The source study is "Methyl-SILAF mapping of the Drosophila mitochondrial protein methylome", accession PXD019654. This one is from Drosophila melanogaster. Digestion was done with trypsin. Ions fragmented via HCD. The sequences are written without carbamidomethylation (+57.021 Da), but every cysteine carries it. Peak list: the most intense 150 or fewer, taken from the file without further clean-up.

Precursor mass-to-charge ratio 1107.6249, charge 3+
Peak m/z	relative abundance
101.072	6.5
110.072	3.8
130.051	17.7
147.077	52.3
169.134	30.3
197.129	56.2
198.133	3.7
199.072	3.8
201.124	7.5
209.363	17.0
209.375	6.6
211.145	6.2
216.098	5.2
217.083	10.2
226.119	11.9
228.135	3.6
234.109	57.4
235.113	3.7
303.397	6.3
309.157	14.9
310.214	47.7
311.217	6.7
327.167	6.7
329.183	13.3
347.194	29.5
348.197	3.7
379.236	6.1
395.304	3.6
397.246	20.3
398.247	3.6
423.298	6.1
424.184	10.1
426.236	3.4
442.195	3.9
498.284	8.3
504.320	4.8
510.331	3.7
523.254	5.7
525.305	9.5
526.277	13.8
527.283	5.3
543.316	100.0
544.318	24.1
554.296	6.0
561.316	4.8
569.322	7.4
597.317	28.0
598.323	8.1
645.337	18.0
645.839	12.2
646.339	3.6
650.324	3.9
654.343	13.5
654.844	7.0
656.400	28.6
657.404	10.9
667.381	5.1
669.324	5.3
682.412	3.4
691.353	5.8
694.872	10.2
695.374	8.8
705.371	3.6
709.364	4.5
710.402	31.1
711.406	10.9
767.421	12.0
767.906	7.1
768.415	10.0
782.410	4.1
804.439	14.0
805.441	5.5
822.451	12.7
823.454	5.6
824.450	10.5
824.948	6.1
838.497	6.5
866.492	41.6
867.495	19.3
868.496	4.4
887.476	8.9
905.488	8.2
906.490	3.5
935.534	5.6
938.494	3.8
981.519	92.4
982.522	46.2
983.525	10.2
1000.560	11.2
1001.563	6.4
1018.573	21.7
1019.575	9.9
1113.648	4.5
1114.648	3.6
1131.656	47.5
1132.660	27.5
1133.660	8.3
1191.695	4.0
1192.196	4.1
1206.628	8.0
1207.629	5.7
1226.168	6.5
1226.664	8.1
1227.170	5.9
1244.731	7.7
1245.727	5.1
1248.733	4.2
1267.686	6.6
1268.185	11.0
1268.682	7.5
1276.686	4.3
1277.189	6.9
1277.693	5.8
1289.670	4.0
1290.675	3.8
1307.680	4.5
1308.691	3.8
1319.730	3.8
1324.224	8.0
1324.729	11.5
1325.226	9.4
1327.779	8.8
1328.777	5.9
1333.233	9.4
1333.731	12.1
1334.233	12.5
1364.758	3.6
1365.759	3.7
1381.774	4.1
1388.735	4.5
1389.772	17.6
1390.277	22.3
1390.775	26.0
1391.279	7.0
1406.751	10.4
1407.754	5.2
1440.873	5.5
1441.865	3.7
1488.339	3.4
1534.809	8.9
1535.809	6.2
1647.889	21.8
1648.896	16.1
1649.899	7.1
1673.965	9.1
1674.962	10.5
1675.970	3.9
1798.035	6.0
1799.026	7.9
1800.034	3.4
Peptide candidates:
#1 AFIGHALGVDPQTVQIPVIGGHSGVTILPVLSQ	99%
Formula: C152H246N40O43 | Share of listed intensity explained: 79% | Bonds covered: 20 of 32 | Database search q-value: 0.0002 | Taxon: Drosophila melanogaster | Measured neutral mass: 3319.853 Da | Residues the ladder does not order: A1-H5, P11-Q12, P17-I19, G20-H22, S23-V25, P29-V30
Assignments:
* 543.316 = y5
* 981.519 = b10
* 234.109 = y2
* 197.129 = int PV
* 147.077 = y1
* 310.214 = int IPV
* 982.522 = b10 isotope
* 866.492 = b9
* 710.402 = b7
* 169.134 = int PV-CO
* 347.194 = y3
* 656.400 = y6
* 597.317 = b6
* 1390.775 = b28++ 2nd isotope
* 544.318 = y5 isotope
* 1390.277 = b28++ isotope
* 1647.889 = b16
* 397.246 = int PVLS
* 867.495 = b9 isotope
* 645.337 = b13-H2O++
* 130.051 = y1-NH3
* 1389.772 = b28++
* 1648.896 = b16 isotope
* 309.157 = int PQT-H2O
* 526.277 = b5
* 654.343 = b13++
* 329.183 = y3-H2O
* 1334.233 = b27++ 2nd isotope
* 645.839 = b13-H2O++ isotope
* 1333.731 = b27++ isotope
* 767.421 = b8
* 226.119 = int PQ
* 1324.729 = b27-H2O++ isotope
* 1268.185 = b26-H2O++ isotope
* 711.406 = b7 isotope
* 657.404 = y6 isotope
* 824.450 = b16++
* 1674.962 = y17 isotope
* 1406.751 = b14
* 217.083 = y2-NH3
* 983.525 = b10 2nd isotope
* 694.872 = b14-H2O++
* 768.415 = b15++ isotope
* 525.305 = y5-H2O
* 1325.226 = b27-H2O++ 2nd isotope
* 1333.233 = b27++
* 1673.965 = y17
* 1534.809 = b15
* 695.374 = b14-H2O++ isotope
* 498.284 = a5
* 598.323 = b6 isotope
* 1226.664 = b25++ isotope
* 1324.224 = b27-H2O++
* 1206.628 = b12
* 1268.682 = b26-H2O++ 2nd isotope
* 201.124 = int TV
* 569.322 = a6
* 767.906 = b15++
* 1649.899 = b16 2nd isotope
* 654.844 = b13++ isotope
* 1391.279 = b28++ 3rd isotope
* 1277.189 = b26++ isotope
* 327.167 = int PQT
* 311.217 = int IPV isotope
* 1267.686 = b26-H2O++
* 1226.168 = b25++
* 838.497 = a9
* 101.072 = Imm-Q
* 211.145 = int IP
* 1535.809 = b15 isotope
* 423.298 = int IPVI
* 824.948 = b16++ isotope
* 554.296 = int PQTVQ
* 1227.170 = b25++ 2nd isotope
* 1277.693 = b26++ 2nd isotope
* 1207.629 = b12 isotope
* 527.283 = b5 isotope
* 216.098 = y2-H2O
* 1407.754 = b14 isotope
* 667.381 = int PQTVQI
* 561.316 = int PVIGGH
* 1307.680 = b13
* 1113.648 = y11
* 1388.735 = b14-H2O
* 868.496 = b9 2nd isotope
* 1276.686 = b26++
* 1289.670 = b13-H2O
* 1675.970 = y17 2nd isotope
* 442.195 = int DPQT
* 110.072 = Imm-H
* 1290.675 = b13-H2O isotope
* 1308.691 = b13 isotope
* 198.133 = int PV isotope
* 1365.759 = y14 isotope
* 235.113 = y2 isotope
* 348.197 = y3 isotope
* 1364.758 = y14
* 228.135 = int VQ
* 646.339 = b13-H2O++ 2nd isotope
* 1114.648 = y11 isotope
* 398.247 = int PVLS isotope
* 426.236 = int PQTV